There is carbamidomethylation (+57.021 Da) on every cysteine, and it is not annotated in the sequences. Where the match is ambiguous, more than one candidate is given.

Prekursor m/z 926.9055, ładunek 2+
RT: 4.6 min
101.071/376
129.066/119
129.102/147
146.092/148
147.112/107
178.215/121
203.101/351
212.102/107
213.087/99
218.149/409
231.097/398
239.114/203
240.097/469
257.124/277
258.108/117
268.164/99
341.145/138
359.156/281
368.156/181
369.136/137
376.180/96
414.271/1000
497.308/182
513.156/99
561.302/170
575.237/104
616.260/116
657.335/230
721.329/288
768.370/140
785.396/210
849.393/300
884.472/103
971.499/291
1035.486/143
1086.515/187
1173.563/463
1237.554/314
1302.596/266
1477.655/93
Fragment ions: 414.271 y4, 240.097 internal-EQ-18, 218.149 y2, 231.097 b2, 101.071 Q immonium, 203.101 a2, 1237.554 y11, 849.393 y7, 971.499 y9-64, 721.329 y6, 359.156 b3, 257.124 internal-QQ, 1302.596 y12-64, 657.335 y6-64, 785.396 y7-64, 1086.515 y10-64, 497.308 y5-64, 561.302 y5, 129.102 y1-18, 1035.486 y9, 341.145 b3-18, 258.108 internal-EQ, 616.260 b5, 147.112 y1, 268.164 internal-PVA, 213.087 b2-18
Likeliest peptide: TEQQESDSVQCM[Oxidation]PVAK
Reliability: 99%
Chemical formula: C73H121N21O31S2
Theoretical neutral mass: 1851.7979 Da
Matched intensity: 77%
Cleavages seen: 10 of 15
Precursor neutral mass: 1851.796 Da

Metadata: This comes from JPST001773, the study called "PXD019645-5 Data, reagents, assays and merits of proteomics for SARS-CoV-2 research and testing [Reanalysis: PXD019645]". enzyme=trypsin. These spectra were measured on Orbitrap Fusion Lumos.